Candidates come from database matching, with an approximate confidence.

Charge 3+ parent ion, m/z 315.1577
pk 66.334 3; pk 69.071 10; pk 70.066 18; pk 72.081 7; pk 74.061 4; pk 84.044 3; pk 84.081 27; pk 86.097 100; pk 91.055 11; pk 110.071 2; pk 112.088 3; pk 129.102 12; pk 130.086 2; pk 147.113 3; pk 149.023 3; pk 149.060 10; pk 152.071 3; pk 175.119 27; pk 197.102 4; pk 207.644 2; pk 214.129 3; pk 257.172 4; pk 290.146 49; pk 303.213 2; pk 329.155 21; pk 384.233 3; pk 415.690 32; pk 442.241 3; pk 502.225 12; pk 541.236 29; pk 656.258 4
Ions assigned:
  175.119 y1 +R
  290.146 y2 +D
  502.225 y4 +PD
  415.690 y7++ +GRD
  442.241 b4
  214.129 GR internal
  329.155 GRD internal
  70.066 imm. P
  86.097 imm. L/I
  112.088 imm. R-NH3
Putative IDs:
* IGRDPDDR	fairly high, 95%
Modifications: none
Elemental formula: C37H62N14O15
Explained intensity: 64%
Bond coverage: 4 of 7
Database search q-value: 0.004
Stretches of unproven order: G2-D4, P5-D6

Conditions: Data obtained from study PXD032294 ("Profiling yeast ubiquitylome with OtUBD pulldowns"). The sample analysed here came from Saccharomyces cerevisiae. The study tests an affinity resin built from a high-affinity ubiquitin-binding domain (OtUBD) for enriching ubiquitylated proteins from budding yeast lysates. One experiment compares OtUBD resin with a control resin under native and denaturing lysis. A second compares OtUBD-enriched ubiquitylomes of wild-type yeast with E3 ligase deletion strains (bre1Δ, pib1Δ) by label-free quantitation. Experimental condition: material: whole cell lysate, affinity pulldown eluate; medium: YPD; time: mid-exponential phase. Proteolysis was carried out with trypsin. Analysis was carried out on Q Exactive.